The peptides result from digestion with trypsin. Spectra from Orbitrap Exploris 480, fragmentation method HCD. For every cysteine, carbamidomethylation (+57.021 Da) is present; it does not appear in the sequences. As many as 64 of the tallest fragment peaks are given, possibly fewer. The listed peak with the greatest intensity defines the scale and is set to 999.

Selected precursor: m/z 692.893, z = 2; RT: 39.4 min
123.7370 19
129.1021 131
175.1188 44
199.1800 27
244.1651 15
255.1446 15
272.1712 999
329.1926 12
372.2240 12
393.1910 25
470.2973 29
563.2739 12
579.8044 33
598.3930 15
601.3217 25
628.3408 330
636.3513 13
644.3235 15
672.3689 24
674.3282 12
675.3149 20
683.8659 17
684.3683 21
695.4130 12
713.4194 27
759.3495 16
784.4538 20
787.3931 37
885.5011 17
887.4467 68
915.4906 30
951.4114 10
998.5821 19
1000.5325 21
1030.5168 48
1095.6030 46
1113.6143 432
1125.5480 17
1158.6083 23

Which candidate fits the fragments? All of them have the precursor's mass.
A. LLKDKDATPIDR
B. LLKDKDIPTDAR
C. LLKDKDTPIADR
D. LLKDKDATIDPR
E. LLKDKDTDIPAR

Option D. Count the b and y ions that match: 14 for A, 11 for B, 11 for C, 16 for D and 11 for E.

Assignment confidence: 0.99
Peaks accounted for: y1 175.1188, a2 199.1800, y2-NH3 255.1446, y2 272.1712, internal-KDK 372.2240, b4 470.2973, y10^2 579.8044, b5 598.3930, y11^2 636.3513, y6 672.3689, b6-H2O 695.4130, b6 713.4194, b7 784.4538, y7 787.3931, b8 885.5011, y8 915.4906, b9 998.5821, y9 1030.5168, b10-H2O 1095.6030, b10 1113.6143, y10 1158.6083